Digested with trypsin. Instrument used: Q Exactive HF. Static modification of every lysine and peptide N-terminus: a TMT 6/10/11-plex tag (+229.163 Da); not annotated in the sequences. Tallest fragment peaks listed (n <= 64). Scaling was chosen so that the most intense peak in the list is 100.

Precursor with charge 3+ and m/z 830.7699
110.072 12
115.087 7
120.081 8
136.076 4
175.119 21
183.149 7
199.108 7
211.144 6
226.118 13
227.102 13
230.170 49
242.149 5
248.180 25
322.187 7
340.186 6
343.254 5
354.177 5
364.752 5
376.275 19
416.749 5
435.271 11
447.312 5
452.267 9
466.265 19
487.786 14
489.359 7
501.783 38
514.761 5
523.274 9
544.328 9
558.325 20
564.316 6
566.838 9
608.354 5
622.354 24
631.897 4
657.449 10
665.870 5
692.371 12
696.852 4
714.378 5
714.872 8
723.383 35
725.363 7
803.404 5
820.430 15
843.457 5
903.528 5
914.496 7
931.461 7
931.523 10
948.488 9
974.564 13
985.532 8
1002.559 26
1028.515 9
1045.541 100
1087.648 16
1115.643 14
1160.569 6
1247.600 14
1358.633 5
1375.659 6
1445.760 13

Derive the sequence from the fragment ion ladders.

The 3+ precursor at m/z 830.7699 corresponds to a neutral mass of 2489.288 Da.

y series read C-terminus first; origin at water plus a proton (19.018):
y1 175.119: +156.101 = R
y2 322.187: +147.068 = F
y3 435.271: +113.084 = L/I
y4 564.316: +129.045 = E
y5 692.371: +128.055 = Q
y6 820.430: +128.059 = Q
y7 948.488: +128.058 = Q
y8 1045.541: +97.053 = P
y9 1160.569: +115.028 = D
y10 1247.600: +87.031 = S
y11 1375.659: +128.059 = Q
From: last y ion; to: whole peptide (MH+); difference: 1114.64 = a gap (residues unknown)

From a start of one proton (1.007), the b ions read from the N-terminal end:
b1 343.254: +342.247 = L/I with the terminal +229.16
b ion 931.523: +588.269 = a gap (residues unknown)
b ion 1002.559: +71.036 = A
b ion 1115.643: +113.084 = L/I
b ion 1445.760: +330.117 = a gap (residues unknown)

Putting the steps together: L<588.269>ALQSDPQQQELFR. This is not a full sequence. L = Leu or Ile.

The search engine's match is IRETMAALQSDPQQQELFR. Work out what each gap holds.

RETMA accounts for the 588.269 gap (calc. 588.269).
Whole peptide: calculated 2489.290 Da, measured 2489.288.

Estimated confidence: 99%
Interpreted peaks: y1 (175.119) | y2 (322.187) | y3 (435.271) | y4 (564.316) | y5 (692.371) | y6 (820.430) | y7 (948.488) | y8 (1045.541) | y8^2 (523.274) | y9 (1160.569) | y10 (1247.600) | y11 (1375.659) | b1 (343.254) | b6 (931.523) | b6^2 (466.265) | b7 (1002.559) | b7^2 (501.783) | b8 (1115.643) | b8^2 (558.325) | b9^2 (622.354) | b10^2 (665.870) | b11 (1445.760) | b11^2 (723.383) | b16^2 (1028.515) | y6-NH3 (803.404) | y7-NH3 (931.461) | y8-NH3^2 (514.761) | y11-NH3 (1358.633) | b5-NH3 (843.457) | b6-NH3 (914.496) | b7-NH3 (985.532) | b11-H2O^2 (714.378) | b11-NH3^2 (714.872) | a6 (903.528) | a7 (974.564) | a8 (1087.648) | int(PQ) (226.118) | int(LQ) (242.149) | int(PQQ) (354.177) | imm F (120.081) | tag ion (230.170)